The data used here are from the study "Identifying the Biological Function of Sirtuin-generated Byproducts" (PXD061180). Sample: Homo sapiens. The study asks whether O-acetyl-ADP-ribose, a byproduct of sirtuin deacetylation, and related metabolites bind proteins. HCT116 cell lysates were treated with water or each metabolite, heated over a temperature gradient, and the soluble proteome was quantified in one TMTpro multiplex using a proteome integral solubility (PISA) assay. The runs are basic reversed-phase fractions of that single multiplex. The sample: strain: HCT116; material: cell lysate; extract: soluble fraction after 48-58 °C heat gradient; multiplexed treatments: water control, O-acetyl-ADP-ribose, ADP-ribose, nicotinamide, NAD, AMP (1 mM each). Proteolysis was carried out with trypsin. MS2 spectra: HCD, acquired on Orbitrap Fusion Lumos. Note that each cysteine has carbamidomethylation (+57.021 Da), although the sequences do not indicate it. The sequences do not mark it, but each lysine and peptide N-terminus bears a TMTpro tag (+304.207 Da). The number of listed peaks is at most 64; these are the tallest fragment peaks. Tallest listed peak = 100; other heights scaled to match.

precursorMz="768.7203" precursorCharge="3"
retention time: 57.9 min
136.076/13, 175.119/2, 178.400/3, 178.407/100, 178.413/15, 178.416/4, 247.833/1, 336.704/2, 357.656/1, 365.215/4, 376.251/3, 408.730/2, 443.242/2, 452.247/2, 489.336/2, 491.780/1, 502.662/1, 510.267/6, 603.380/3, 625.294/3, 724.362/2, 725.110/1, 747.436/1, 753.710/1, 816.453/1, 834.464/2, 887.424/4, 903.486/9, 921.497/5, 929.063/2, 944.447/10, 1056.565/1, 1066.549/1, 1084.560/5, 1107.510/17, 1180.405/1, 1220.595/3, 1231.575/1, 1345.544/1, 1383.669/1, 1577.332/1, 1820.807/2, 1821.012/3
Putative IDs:
1. AIGGSGSSYIYGYVDATYR | 0.99
Monoisotopic mass: 2303.1395 Da; Precursor error: -0.2 ppm; Explained intensity: 38%; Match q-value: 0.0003; From protein: Proteasome subunit beta type-6 (PSMB6, P28072); Position in protein: 160-178; Taxon: Homo sapiens; Order not shown by the fragments: S5-G6, A16-Y18
Identified fragments:
136.076,imm(Y)
175.119,y1
376.251,b1
489.336,b2
510.267,y4
603.380,b4
625.294,y5
724.362,y6
747.436,b6
816.453,b7-H2O
834.464,b7
887.424,y7
903.486,b8-H2O
921.497,b8
944.447,y8
1056.565,a9
1066.549,b9-H2O
1084.560,b9
1107.510,y9
1220.595,y10
1383.669,y11